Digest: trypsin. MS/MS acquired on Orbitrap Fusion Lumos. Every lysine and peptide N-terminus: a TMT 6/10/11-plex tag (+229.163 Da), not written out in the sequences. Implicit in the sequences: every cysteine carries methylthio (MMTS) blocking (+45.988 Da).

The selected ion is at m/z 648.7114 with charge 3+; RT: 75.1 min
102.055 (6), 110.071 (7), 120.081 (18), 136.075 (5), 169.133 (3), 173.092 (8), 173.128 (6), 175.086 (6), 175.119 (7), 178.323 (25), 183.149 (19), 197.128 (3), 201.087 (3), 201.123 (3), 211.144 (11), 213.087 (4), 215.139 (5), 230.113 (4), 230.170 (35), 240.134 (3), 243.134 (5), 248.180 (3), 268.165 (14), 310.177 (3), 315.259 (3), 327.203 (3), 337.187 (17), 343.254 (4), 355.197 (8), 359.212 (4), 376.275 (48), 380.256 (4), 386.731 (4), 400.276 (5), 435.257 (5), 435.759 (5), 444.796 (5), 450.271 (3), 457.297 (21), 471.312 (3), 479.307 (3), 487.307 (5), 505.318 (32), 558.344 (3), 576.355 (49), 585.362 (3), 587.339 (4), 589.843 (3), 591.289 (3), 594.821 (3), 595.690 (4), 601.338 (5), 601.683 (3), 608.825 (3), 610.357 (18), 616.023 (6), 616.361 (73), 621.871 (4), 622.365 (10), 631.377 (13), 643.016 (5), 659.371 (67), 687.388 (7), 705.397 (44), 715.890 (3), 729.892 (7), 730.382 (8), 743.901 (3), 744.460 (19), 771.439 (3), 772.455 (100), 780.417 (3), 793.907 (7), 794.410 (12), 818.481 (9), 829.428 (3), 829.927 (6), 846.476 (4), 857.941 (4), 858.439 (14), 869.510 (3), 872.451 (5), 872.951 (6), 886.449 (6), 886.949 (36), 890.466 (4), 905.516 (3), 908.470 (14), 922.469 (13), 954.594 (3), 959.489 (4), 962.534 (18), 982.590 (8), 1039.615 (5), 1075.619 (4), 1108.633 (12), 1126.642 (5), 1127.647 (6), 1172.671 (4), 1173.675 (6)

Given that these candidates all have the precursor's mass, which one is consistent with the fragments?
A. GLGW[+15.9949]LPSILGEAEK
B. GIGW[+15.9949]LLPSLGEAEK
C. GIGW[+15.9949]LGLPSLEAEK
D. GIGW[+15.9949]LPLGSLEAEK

D, which is GIGW[+15.9949]LPLGSLEAEK. Matched b and y ions: 11 for A, 11 for B, 13 for C and 17 for D.

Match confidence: fairly confident
Identified fragments:
m/z 376.28: y1
m/z 505.32: y2
m/z 576.36: y3
m/z 705.40: y4
m/z 818.48: y5
m/z 905.52: y6
m/z 962.53: y7
m/z 1075.62: y8
m/z 1172.67: y9
m/z 400.28: b2
m/z 457.30: b3
m/z 659.37: b4
m/z 772.46: b5
m/z 869.51: b6
m/z 982.59: b7
m/z 1039.62: b8
m/z 1126.64: b9
m/z 487.31: y2-H2O
m/z 558.34: y3-H2O
m/z 687.39: y4-H2O
m/z 1108.63: b9-H2O
m/z 631.38: a4
m/z 744.46: a5
m/z 954.59: a7
m/z 173.09: internal-EA-CO
m/z 173.13: internal-SL-CO
m/z 183.15: internal-LP-CO
m/z 201.09: internal-EA
m/z 201.12: internal-SL
m/z 211.14: internal-LP
m/z 215.14: internal-LE-CO
m/z 243.13: internal-LE
m/z 268.17: internal-PLG
m/z 355.20: internal-PLGS
m/z 102.06: immonium E
m/z 230.17: tag ion
m/z 1127.65: b9 M+1